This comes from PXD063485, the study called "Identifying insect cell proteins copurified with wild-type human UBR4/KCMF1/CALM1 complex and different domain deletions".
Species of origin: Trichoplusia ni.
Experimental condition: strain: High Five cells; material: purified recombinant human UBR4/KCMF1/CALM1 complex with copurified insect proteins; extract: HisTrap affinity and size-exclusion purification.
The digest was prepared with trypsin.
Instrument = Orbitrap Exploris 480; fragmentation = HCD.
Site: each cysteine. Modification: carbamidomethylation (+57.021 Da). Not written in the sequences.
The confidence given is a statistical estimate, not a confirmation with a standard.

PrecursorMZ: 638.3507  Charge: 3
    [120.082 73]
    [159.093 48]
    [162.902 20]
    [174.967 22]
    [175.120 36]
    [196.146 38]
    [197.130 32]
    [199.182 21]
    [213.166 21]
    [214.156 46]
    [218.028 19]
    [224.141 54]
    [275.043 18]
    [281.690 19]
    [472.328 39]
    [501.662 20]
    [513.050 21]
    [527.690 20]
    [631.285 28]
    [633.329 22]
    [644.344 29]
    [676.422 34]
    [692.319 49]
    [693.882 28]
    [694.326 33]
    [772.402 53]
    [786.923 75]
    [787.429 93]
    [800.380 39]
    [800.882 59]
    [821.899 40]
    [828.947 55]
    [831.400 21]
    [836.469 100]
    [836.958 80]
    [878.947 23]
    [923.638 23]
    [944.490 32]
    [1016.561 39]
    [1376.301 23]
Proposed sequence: QLVWVRDPNEGFILAR (near certain, 99%)
Chemical formula: C88H137N25O23 | Calculated monoisotopic mass: 1912.0319 Da | Precursor error: -0.9 ppm | Intensity explained: 38% | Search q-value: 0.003 | Protein's organism: Trichoplusia ni | Residues whose order the peaks leave open: Q1-V3, R6-D7, P8-E10, G11-F12, I13-A15
Fragment annotation:
- 120.082: F immonium
- 159.093: W immonium
- 175.120: y1
- 214.156: a2
- 224.141: b2-H2O
- 472.328: y4
- 644.344: y11++
- 676.422: y6
- 693.882: y12++
- 786.923: y13++
- 787.429: y13++ M+1
- 1016.561: y9